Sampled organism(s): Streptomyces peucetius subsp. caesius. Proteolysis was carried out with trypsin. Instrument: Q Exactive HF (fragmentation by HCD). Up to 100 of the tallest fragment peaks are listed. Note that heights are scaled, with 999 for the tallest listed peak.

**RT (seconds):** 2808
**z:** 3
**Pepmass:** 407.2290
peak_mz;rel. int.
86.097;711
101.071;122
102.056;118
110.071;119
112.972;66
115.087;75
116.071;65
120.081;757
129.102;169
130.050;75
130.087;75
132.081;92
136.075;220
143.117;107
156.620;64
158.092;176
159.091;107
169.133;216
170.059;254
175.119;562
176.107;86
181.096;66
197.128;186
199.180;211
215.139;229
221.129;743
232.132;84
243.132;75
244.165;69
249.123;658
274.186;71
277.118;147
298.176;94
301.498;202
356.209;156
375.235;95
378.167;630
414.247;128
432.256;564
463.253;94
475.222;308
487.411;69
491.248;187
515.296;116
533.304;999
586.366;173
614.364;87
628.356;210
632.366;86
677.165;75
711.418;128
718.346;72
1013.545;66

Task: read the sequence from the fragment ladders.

Precursor m/z = 407.2290, charge = 3+, neutral mass = 1218.665 Da.

The y-ion series, read from the C-terminus, with a start of 19.018 (water plus a proton):
y1 175.119: +156.101 = R
y2 274.186: +99.067 = V
y3 375.235: +101.049 = T
y4 432.256: +57.021 = G
y5 533.304: +101.048 = T
y6 632.366: +99.062 = V
Taking the last y ion from MH+ leaves 587.31 = residues left unassigned

With a proton (1.007) as the starting point, the b ladder from the N-terminus reads:
b2 249.123: +248.116 = perhaps F + T (order unknown)
b3 378.167: +129.044 = E
b4 491.248: +113.081 = L/I

b 491.248 plus y 632.366 differs from the neutral mass plus two protons by 97.07 = P

Result: [248.116]ELPVTGTVR, incomplete where a mass is shown. L = Leu or Ile.

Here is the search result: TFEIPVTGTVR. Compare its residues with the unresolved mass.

The gap of 248.116 is TF, calculated 248.116.
Its calculated mass is 1218.661 Da, and the precursor gives 1218.665.

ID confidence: 99%
Assignments: 175.119: y1; 274.186: y2; 375.235: y3; 432.256: y4; 533.304: y5; 632.366: y6; 249.123: b2; 378.167: b3; 491.248: b4; 158.092: y1-NH3; 414.247: y4-H2O; 515.296: y5-H2O; 614.364: y6-H2O; 711.418: y7-H2O; 356.209: y7-H2O++; 221.129: a2; 463.253: a4; 169.133: internal PV-CO; 197.128: internal PV; 215.139: internal EI-CO; 243.132: internal EI; 277.118: internal FE; 298.176: internal PVT; 86.097: immonium L/I; 102.056: immonium E; 120.081: immonium F